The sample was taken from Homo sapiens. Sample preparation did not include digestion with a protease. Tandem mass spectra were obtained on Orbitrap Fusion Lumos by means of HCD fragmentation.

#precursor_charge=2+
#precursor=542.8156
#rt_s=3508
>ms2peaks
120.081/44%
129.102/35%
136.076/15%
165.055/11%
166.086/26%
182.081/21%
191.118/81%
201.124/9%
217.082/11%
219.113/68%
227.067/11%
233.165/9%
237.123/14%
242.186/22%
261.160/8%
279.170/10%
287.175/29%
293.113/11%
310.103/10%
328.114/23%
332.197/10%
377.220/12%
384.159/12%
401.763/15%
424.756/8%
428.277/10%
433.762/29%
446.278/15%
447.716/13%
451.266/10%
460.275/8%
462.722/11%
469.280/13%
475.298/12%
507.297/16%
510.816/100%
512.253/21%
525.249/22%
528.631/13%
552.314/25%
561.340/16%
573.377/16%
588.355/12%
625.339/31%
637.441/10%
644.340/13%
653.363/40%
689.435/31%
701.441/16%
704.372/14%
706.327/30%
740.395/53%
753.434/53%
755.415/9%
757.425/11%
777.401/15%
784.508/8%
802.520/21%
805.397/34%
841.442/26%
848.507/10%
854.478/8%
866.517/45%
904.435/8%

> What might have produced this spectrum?
AFIKIKM[Oxidation]AF [high, 99%]

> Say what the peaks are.
F immonium 120.081
y1 166.086
a2 191.118
b2 219.113
y2 237.123
b3 332.197
y6²⁺ 377.220
y3 384.159
y7-CH4SO²⁺ 401.763
b7²⁺ 424.756
y7²⁺ 433.762
b8-H2O²⁺ 451.266
b8²⁺ 460.275
y8-CH4SO²⁺ 475.298
y8²⁺ 507.297
prec-CH4SO²⁺ 510.816
y4 512.253
y5-CH4SO 561.340
b5 573.377
y5 625.339
y6-CH4SO 689.435
y6 753.434
b7-CH4SO 784.508
y7-CH4SO 802.520
b7 848.507
y7 866.517

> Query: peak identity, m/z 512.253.
It is y4 at m/z 512.253: the last 4 residues (KMAF), charge 1+.

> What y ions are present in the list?
y1, y2, y3, y4, y5, y6, y7 and y8.

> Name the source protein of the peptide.
Double-strand-break repair protein rad21 homolog (RAD21, O60216), residues 81 to 89.